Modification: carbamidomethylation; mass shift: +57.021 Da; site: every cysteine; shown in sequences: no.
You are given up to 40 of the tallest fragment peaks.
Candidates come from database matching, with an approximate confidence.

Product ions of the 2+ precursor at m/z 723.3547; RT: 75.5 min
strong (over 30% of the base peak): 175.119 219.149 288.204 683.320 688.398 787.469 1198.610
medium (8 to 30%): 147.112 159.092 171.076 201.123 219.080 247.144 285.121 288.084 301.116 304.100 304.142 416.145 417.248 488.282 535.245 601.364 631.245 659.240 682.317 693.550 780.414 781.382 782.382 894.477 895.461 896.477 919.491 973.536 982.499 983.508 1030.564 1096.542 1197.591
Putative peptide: AGDGDGWVSLAELR [0.99]
PTMs: none; Formula: C62H96N18O22; Theoretical neutral mass: 1444.6947 Da; Intensity explained: 48%; Cleavages seen: 10 of 13; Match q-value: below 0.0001; From protein: Reticulocalbin-3 (RCN3, Q2KJ39); Neutral mass: 1444.695 Da; Order not shown by the fragments: A1-G4
Explained peaks: {"y1": 175.119, "y2": 288.204, "y3": 417.248, "y4": 488.282, "y5": 601.364, "y6": 688.398, "y7": 787.469, "y8": 973.536, "y9": 1030.564, "b4": 301.116, "b5": 416.145, "b7": 659.240, "a7": 631.245, "int SL": 201.123, "int DGD": 288.084, "imm. W": 159.092}

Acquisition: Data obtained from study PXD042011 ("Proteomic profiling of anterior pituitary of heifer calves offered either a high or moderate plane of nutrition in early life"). The sample is from Bos taurus. Sample details: material: anterior pituitary; time: 21 weeks of age. Digestion of the proteins employed trypsin. For these measurements the instrument was Q Exactive HF and fragmentation was done by HCD.